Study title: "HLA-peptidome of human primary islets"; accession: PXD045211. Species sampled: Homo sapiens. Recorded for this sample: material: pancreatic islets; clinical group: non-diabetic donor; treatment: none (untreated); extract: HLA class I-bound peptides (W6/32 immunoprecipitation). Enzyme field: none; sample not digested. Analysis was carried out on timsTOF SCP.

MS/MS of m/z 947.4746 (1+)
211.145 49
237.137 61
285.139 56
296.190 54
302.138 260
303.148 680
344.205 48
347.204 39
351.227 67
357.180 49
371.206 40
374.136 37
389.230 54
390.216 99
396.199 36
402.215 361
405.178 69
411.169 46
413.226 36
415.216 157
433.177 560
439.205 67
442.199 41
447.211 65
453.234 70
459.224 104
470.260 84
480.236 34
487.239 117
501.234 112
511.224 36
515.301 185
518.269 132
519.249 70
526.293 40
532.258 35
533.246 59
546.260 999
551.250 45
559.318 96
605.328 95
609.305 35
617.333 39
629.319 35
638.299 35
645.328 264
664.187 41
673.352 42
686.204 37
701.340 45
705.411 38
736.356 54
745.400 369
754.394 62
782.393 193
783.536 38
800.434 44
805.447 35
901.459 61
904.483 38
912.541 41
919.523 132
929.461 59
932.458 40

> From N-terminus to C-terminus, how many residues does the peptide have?
It has 8 residues.

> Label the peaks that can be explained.
y2 +HF = 303.148 | y3 +V = 402.215 | y4 +L = 515.301 | y6 +VM = 745.400 | b3 +SDV = 302.138 | b4 +M = 433.177 | b5 +L = 546.260 | b6 +V = 645.328 | b7 +H = 782.393 | y2-H2O = 285.139 | a4 = 405.178 | a5 = 518.269 | a6 = 617.333 | a7 = 754.394 | precursor-H2O = 929.461 | int. VH = 237.137 | int. VML = 344.205 | int. DVML = 459.224

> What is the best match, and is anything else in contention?
SDVMLVHF (0.99)

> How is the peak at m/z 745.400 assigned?
Identity of m/z 745.400: y6 - the last 6 residues (VMLVHF), charge 1+.

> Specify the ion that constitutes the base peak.
m/z 546.260 corresponds to b5, i.e. the first 5 residues (SDVML), charge 1+.

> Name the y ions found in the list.
y2, y3, y4 and y6.

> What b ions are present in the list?
b3, b4, b5, b6 and b7.